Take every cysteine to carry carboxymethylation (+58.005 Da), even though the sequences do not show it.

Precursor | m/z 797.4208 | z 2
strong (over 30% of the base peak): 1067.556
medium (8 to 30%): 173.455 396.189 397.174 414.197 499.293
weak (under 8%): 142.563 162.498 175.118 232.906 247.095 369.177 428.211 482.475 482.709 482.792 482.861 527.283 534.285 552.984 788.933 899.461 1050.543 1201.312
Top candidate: QVDAIPANGQTPVQR
Probability correct: 90%
Calculated monoisotopic mass: 1592.8271 Da
Intensity explained: 68%
Bond coverage: 5 of 14
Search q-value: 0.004
Cleavage: one end was not made by the enzyme
Order not fixed by the main ion series: Q1-A4, P6-A7, N8-T11, P12-Q14
Assigned peaks:
| m/z | ion |
|---|---|
| 175.118 | y(1) |
| 499.293 | y(4) |
| 899.461 | y(8) |
| 1067.556 | y(10) |
| 534.285 | y(10)²⁺ |
| 414.197 | b(4) |
| 527.283 | b(5) |
| 1050.543 | y(10)-NH3 |
| 396.189 | b(4)-H2O |
| 397.174 | b(4)-NH3 |

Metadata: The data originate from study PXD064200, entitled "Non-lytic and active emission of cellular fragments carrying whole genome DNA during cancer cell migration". Sample species: Mus musculus. Digestion protease: trypsin. MS used: Orbitrap Fusion.